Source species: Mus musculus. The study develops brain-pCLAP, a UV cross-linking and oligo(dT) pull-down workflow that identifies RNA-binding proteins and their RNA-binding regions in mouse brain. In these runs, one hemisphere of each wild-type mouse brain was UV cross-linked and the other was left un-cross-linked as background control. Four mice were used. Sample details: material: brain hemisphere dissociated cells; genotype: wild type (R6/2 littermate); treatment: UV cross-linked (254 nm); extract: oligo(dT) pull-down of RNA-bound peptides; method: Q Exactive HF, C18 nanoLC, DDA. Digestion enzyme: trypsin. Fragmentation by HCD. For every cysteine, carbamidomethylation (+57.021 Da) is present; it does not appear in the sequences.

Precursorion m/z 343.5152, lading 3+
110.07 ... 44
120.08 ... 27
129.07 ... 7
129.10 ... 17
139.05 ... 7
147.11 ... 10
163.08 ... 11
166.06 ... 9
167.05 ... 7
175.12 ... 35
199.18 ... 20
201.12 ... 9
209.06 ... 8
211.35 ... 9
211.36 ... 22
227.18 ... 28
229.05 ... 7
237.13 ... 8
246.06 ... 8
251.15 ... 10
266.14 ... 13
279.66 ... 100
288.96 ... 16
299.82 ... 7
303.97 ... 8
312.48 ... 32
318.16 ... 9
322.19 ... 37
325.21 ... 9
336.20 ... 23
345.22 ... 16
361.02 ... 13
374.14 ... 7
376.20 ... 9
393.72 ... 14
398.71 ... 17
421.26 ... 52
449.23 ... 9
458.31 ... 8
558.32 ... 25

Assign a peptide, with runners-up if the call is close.
NQDIHVFR (confidence 99%)

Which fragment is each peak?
[(110.07, "immonium H"), (120.08, "immonium F"), (175.12, "y1"), (237.13, "int(HV)"), (251.15, "int(IH)"), (279.66, "y4^2+"), (322.19, "y2"), (336.20, "y5^2+"), (393.72, "y6^2+"), (421.26, "y3"), (449.23, "y7-17^2+"), (558.32, "y4")]

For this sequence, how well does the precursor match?
Error +3.7 ppm vs. calculated m/z 343.5139.

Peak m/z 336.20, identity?
m/z: 336.20 | Ion: y5^2+ | Description: the last 5 residues (IHVFR), charge 2+

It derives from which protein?
Probable phospholipid-transporting ATPase IIA (Atp9a, O70228), residues 697 to 704.

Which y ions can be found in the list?
y1, y2, y3, y4, y5 and y6.